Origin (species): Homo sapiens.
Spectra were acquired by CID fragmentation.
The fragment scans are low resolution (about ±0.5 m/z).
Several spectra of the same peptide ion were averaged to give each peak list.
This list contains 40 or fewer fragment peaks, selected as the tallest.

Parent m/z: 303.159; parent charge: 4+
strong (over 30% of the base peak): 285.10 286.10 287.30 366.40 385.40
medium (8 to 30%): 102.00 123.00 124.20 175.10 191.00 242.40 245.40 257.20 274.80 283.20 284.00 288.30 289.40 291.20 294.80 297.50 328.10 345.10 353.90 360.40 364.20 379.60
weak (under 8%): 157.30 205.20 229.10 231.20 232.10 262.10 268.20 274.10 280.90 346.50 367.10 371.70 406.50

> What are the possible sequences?
#1 GGNM[+15.9949]KEVFRR [95%]

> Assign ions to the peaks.
- 175.10: y1
- 289.40: y4++
- 353.90: y5++
- 229.10: b3

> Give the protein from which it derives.
Creatine kinase M-type (CKM, P06732), residues 243 to 252.

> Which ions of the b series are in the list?
b3.

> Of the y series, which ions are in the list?
y1, y4 and y5.